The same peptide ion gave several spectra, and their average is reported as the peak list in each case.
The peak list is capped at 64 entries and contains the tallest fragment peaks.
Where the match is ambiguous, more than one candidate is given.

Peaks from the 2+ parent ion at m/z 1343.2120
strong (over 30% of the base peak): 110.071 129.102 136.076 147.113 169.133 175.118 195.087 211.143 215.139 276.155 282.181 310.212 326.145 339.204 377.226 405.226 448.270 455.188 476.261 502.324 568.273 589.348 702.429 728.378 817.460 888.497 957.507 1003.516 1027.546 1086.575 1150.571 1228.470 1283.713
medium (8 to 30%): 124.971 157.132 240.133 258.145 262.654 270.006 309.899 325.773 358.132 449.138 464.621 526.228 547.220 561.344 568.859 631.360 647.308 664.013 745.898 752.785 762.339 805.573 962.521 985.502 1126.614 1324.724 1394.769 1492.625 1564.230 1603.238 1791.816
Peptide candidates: {"HGPLALIDADM[Oxidation]PVIVVAPNN[Deamidated]ELLEK": 0.65, "HGPLALIDADM[Oxidation]PVIVVAPN[Deamidated]NELLEK": 0.35}
Too few site-determining ions to place the modification firmly.
Organism: Escherichia coli
Explained peaks, assuming the first:
| m/z | ion |
|---|---|
| 589.348 | b6 |
| 1003.516 | b10 |
| 110.071 | immonium H |
| 476.261 | b5 |
| 282.181 | internal PLA |
| 1150.571 | b11 |
| 405.226 | b4 |
| 702.429 | b7 |
| 195.087 | b2 |
| 310.212 | internal PVI |
| 502.324 | y4 |
| 276.155 | y2 |
| 147.113 | y1 |
| 211.143 | internal PL |
| 888.497 | b9 |
| 728.378 | y6-H2O |
| 448.270 | a5 |
| 129.102 | y1-H2O |
| 339.204 | internal GPLA |
| 377.226 | a4 |
| 817.460 | b8 |
| 957.507 | y8 |
| 561.344 | a6 |
| 985.502 | b10-H2O |
| 631.360 | y5 |
| 258.145 | y2-H2O |
| 449.138 | internal DADM[Oxidation] |

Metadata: Sample: Escherichia coli. Note that fragmentation was by HCD.